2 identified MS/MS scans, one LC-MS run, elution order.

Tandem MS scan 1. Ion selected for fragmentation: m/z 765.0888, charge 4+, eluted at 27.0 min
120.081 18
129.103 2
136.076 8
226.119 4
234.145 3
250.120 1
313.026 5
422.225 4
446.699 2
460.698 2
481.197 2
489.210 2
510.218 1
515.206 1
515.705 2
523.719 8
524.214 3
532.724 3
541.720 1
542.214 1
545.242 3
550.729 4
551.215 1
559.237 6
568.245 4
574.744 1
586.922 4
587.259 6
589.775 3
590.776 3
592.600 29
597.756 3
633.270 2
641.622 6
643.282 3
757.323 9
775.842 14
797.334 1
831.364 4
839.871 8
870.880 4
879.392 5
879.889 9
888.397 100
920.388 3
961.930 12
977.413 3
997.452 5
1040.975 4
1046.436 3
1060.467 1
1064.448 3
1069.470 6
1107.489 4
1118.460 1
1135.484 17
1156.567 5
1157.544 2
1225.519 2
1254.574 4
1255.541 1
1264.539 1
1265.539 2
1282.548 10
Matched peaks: y2 (234.145), y4 (422.225), y14^2+ (775.842), y15^2+ (839.871), y16^2+ (888.397), y16^3+ (592.600), y17^2+ (961.930), y17^3+ (641.622), y18^2+ (997.452), y19^2+ (1040.975), y20^2+ (1069.470), b5 (643.282), b6 (757.323), b7 (920.388), b7^2+ (460.698), b8 (977.413), b8^2+ (489.210), b9 (1064.448), b9^2+ (532.724), b10 (1135.484), b10^2+ (568.245), b11 (1282.548), y1-H2O (129.103), y9-H2O^2+ (510.218), y15-NH3^2+ (831.364), y16-H2O^2+ (879.392), y16-NH3^2+ (879.889), y20-H2O^2+ (1060.467), b9-H2O (1046.436), b9-H2O^2+ (523.719), b9-NH3^2+ (524.214), b10-NH3 (1118.460), b10-H2O^2+ (559.237), b11-H2O (1264.539), b11-NH3 (1265.539), b11-NH3^2+ (633.270), a10 (1107.489), internal PQ (226.119), imm(F) (120.081), imm(Y) (136.076)
Putative peptide: DNRQENYGSAFPQGGENRNENEESTSK
How sure: 0.90
Also possible: none close
Modifications: none
Formula: C122H185N41O52
Calculated mass: 3056.3092 Da
Observed mass: 3056.326 Da

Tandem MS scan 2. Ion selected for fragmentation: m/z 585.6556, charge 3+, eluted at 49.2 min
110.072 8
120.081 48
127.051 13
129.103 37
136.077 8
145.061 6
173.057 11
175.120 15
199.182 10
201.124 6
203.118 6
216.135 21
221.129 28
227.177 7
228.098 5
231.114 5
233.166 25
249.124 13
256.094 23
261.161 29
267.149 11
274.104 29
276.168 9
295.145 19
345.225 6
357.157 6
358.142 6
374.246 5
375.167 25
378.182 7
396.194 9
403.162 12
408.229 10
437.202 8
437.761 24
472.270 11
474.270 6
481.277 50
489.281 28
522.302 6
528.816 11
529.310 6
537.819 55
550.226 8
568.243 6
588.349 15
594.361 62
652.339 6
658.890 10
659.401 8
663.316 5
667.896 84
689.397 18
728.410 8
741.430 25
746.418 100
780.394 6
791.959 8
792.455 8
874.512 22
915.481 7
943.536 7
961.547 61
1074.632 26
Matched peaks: y1 (175.120), y2 (276.168), y4 (489.281), y5 (588.349), y6 (689.397), y7 (746.418), y8 (874.512), y8^2+ (437.761), y9 (961.547), y9^2+ (481.277), y10 (1074.632), y10^2+ (537.819), y11^2+ (594.361), y12^2+ (667.896), y13^2+ (741.430), y14^2+ (791.959), b2 (173.057), b3 (274.104), b5 (568.243), y7-H2O (728.410), y9-H2O (943.536), y9-H2O^2+ (472.270), y10-H2O^2+ (528.816), y10-NH3^2+ (529.310), y12-H2O^2+ (658.890), b3-H2O (256.094), b4-H2O (403.162), b6-H2O (663.316), a2 (145.061), internal II-CO (199.182), internal IS (201.124), internal SK (216.135), internal TF-CO (221.129), internal II (227.177), internal TF-H2O (231.114), internal FI-CO (233.166), internal TF (249.124), internal FI (261.161), internal FF-CO (267.149), internal FF (295.145), internal FII (374.246), internal TFF-H2O (378.182), internal TFF (396.194), internal FFI (408.229), imm(F) (120.081), y14^2+ isotope (792.455)
Putative peptide: GDTFFIISKGTVNVTR
How sure: 0.99
Also possible: none close
Modifications: none
Formula: C79H127N21O24
Calculated mass: 1753.9363 Da
Observed mass: 1753.945 Da

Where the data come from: Sample species: Homo sapiens. Digest: trypsin. The peptide ions were fragmented by HCD.